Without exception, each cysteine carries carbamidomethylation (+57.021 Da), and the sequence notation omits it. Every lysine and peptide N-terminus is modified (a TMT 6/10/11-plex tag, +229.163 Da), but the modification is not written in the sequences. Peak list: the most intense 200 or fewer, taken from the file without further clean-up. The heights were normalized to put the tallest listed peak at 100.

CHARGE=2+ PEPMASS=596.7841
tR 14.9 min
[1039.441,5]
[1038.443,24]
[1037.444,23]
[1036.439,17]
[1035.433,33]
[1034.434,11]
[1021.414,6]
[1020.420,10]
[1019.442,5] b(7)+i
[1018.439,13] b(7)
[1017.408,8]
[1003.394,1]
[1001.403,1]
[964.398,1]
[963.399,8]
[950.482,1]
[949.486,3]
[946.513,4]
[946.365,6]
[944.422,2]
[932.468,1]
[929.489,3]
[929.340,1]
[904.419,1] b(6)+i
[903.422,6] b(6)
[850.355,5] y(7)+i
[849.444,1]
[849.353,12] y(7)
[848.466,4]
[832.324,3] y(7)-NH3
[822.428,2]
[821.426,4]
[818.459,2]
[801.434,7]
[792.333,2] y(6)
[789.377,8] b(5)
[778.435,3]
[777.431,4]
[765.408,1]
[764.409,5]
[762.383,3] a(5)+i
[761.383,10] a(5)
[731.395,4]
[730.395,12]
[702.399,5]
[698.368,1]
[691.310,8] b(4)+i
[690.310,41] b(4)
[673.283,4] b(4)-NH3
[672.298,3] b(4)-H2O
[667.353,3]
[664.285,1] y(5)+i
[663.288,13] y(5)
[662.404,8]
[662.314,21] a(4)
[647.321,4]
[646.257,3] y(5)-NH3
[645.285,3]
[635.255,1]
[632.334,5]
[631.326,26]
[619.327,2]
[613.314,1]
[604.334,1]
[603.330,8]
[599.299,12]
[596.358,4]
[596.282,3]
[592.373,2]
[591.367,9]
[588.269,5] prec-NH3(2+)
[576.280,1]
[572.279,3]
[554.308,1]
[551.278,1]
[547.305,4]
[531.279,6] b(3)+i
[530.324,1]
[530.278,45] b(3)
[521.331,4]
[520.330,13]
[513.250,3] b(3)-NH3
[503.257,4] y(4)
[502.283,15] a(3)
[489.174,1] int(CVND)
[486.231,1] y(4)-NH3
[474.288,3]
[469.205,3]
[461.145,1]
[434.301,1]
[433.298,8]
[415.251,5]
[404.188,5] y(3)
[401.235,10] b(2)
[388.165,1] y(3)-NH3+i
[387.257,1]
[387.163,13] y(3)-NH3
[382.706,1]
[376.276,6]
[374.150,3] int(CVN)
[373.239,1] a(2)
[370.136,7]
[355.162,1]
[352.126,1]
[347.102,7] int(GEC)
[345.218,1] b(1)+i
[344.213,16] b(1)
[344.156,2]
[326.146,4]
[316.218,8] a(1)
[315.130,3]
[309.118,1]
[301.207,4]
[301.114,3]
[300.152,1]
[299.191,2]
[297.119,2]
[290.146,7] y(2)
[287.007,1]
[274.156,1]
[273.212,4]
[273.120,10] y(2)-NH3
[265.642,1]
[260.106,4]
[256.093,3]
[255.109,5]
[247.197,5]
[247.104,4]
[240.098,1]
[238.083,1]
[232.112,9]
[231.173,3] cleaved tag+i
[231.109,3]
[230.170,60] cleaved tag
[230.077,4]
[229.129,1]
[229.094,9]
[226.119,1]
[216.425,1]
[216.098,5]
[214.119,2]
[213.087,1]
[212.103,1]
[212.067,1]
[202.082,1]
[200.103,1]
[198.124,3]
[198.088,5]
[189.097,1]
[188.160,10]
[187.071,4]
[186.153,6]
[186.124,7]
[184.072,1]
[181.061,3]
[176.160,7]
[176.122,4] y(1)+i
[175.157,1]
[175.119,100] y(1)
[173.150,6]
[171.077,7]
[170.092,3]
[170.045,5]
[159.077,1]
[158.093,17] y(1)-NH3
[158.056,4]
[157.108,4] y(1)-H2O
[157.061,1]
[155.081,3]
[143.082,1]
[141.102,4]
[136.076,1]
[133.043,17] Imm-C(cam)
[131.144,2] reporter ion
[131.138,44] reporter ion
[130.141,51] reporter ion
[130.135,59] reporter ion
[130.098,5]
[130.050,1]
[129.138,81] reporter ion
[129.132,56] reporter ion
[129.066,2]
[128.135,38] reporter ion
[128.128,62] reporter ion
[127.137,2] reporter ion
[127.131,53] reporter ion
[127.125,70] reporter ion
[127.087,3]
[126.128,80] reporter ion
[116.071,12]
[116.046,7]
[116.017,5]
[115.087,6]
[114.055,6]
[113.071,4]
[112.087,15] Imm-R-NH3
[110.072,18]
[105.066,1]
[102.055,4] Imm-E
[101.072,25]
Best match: NGECVNDR - very high, 99%
Mods: only the fixed ones | Precursor error: +2.6 ppm | Bond coverage: 7 of 7 | Source protein: Fibrillin-1 (Fbn1, Q61554) | Protein positions: 2417-2424 | Protein's organism: Mus musculus | Observed mass: 1191.554 Da | Order taken from the database: none

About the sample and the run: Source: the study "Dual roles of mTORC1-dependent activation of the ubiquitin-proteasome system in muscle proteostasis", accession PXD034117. The material is from Mus musculus. The sample: material: skeletal muscle. The peptides come from proteins digested with trypsin. Instrument for these spectra: Q Exactive HF.